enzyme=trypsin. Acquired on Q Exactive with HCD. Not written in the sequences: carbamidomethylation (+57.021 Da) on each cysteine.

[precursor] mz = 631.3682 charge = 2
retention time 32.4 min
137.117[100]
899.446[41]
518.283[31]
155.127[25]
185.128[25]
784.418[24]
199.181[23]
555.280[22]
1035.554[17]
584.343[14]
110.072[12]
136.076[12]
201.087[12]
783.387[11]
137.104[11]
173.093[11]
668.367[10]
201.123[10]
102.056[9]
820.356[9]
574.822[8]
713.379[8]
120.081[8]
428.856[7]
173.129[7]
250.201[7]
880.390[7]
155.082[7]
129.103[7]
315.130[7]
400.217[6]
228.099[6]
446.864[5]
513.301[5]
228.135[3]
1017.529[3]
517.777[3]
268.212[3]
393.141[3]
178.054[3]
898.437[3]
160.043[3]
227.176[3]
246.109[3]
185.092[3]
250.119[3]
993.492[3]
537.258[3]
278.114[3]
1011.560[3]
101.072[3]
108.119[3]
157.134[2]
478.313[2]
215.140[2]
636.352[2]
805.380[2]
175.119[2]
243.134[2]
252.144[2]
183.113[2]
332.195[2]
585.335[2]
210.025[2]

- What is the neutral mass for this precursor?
  Taking the proton mass 1.00728 off the m/z and then multiplying by 2 gives 1260.722 Da.

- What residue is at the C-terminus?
  Arginine (R)

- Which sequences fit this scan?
  LLK[+8.0142]DAEALSQR[+10.0083] (0.99)

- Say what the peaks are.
  899.446 (y8), 518.283 (y9++), 185.128 (y1), 784.418 (y7), 199.181 (a2), 1035.554 (y9), 584.343 (y5), 102.056 (imm E), 574.822 (y10++), 713.379 (y6), 400.217 (y3), 513.301 (y4), 227.176 (b2), 101.072 (imm Q), 478.313 (b4)

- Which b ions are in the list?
  b2 and b4.